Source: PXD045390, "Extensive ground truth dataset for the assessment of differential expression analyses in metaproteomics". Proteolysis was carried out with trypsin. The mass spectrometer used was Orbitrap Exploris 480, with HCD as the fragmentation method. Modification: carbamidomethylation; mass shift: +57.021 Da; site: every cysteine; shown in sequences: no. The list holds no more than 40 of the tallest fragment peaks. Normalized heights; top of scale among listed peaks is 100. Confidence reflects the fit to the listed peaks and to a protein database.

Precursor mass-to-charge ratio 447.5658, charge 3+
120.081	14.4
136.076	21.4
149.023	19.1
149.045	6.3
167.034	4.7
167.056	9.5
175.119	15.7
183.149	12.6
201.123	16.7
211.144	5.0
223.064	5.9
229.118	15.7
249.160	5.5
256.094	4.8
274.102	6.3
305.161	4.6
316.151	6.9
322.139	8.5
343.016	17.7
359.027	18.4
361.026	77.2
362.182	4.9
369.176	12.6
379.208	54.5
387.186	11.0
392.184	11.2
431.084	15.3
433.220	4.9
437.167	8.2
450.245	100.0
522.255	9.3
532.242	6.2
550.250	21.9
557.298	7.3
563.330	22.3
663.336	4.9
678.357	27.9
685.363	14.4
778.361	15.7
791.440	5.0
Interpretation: LDSAYLDIAGFR (80%); alternatively LDSAYIDIAGFR (20%)
Assignments (best match): 120.081 immonium F; 136.076 immonium Y; 175.119 y1; 201.123 a2; 229.118 b2; 256.094 internal DSA-H2O; 274.102 internal DSA; 305.161 y2-NH3; 316.151 b3; 322.139 internal SAY; 362.182 y3-NH3; 369.176 b4-H2O; 379.208 y3; 387.186 b4; 392.184 internal YLD; 433.220 y4-NH3; 437.167 internal DSAY; 450.245 y4; 522.255 a5; 532.242 b5-H2O; 550.250 b5; 563.330 y5; 663.336 b6; 678.357 y6; 778.361 b7; 791.440 y7